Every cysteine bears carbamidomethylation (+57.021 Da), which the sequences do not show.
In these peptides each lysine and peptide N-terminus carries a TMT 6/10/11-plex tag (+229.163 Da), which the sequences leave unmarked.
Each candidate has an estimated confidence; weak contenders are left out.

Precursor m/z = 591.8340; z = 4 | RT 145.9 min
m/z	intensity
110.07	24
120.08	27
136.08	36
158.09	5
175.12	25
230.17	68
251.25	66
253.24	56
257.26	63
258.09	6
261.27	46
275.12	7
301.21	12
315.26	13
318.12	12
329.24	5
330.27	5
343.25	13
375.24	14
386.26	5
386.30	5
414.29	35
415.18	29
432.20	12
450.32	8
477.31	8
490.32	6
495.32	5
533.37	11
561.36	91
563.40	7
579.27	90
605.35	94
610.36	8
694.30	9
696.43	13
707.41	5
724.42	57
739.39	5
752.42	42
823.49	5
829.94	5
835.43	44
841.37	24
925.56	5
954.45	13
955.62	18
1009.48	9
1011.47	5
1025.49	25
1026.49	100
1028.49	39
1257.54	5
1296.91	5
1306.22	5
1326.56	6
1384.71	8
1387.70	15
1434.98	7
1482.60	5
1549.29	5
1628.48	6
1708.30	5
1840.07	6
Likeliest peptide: ALFYVPDHKPTFDLSR
Match confidence: 99%
Modifications: only the fixed ones
Theoretical neutral mass: 2363.3043 Da
Precursor error: +1.1 ppm
Share of listed intensity explained: 34%
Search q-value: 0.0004
Observed mass: 2363.307 Da
Fragment ions:
imm(H) 110.07
imm(F) 120.08
imm(Y) 136.08
y1-NH3 158.09
y1 175.12
tag ion 230.17
b1 301.21
y3 375.24
a2 386.30
b2 414.29
a3 533.37
b3 561.36
a4 696.43
internal PDHK 707.41
b4 724.42
b5 823.49
y7 835.43

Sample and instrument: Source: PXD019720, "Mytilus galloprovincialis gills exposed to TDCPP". The origin of the sample is Mytilus galloprovincialis. Mediterranean mussels were exposed for 7 and 28 days to seawater (control), an acetone solvent control, or 10 µg/L of the flame retardant TDCPP, and their gill proteomes were compared. Gill protein pools from the six treatments were labelled with TMT 6-plex, with one pool per treatment in each of three multiplexed experiments. Each experiment was split into eight high-pH reversed-phase fractions. Sample conditions: run type: fraction series; material: gills; mixed conditions: control, solvent control (acetone) and TDCPP 10 µg/L at 7 and 28 days; extract: high pH reversed-phase peptide fraction; fraction: fraction 7. Digestion was done with trypsin. Acquired on LTQ Orbitrap Elite.